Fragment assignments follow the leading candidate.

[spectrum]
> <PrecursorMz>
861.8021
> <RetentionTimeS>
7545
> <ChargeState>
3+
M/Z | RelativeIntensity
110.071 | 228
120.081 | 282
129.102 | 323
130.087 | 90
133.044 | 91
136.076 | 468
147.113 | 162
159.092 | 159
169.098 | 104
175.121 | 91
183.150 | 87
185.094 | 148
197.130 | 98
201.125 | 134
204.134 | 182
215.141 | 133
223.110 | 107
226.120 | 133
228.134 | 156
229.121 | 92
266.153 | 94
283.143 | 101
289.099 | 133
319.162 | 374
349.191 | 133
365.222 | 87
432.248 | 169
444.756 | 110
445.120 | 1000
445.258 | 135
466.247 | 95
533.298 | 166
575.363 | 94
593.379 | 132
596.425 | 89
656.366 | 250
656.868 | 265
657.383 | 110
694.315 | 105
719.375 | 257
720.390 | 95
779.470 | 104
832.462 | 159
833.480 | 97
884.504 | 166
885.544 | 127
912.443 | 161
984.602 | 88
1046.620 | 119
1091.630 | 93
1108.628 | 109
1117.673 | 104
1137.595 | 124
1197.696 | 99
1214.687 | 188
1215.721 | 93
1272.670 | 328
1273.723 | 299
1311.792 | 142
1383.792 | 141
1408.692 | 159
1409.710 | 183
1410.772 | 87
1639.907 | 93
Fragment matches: 147.113 -> y1; 204.134 -> y2; 319.162 -> y3; 432.248 -> y4; 533.298 -> y5; 719.375 -> y6; 832.462 -> y7; 1214.687 -> y11; 656.366 -> y12²⁺; 596.425 -> b5; 884.504 -> b7; 1272.670 -> b11; 129.102 -> y1-H2O; 130.087 -> y1-NH3; 266.153 -> internal-PPA; 593.379 -> internal-PPATII; 133.044 -> imm C(cam); 159.092 -> imm W; 656.868 -> y12²⁺ M+1; 720.390 -> y6 M+1
Suggested sequence: KLLLQC[Carbamidomethyl]QVSSDPPATIIWTLN[Deamidated]GK
Conf.: very high, 99%
Close rivals: n/a
PTMs: carbamidomethylation on C6 and deamidation on N21
Chemical formula: C116H191N29O35S
Precursor mass error: +2.6 ppm
Share of listed intensity explained: 36%
Cleavages seen: 11 of 22
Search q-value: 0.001
Protein: Myosin light chain kinase, smooth muscle (MYLK, Q15746)
Taxon: Homo sapiens
Neutral mass: 2582.384 Da
Stretches of unproven order: K1-Q5, C6-Q7, V8-D11, P13-I16

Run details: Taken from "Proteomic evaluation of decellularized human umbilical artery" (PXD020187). The sample analysed here came from Homo sapiens. Sample conditions: material: umbilical artery; treatment: decellularized (CHAPS then SDS detergent). The proteins underwent trypsin digestion. Note that the data were acquired on LTQ with HCD fragmentation.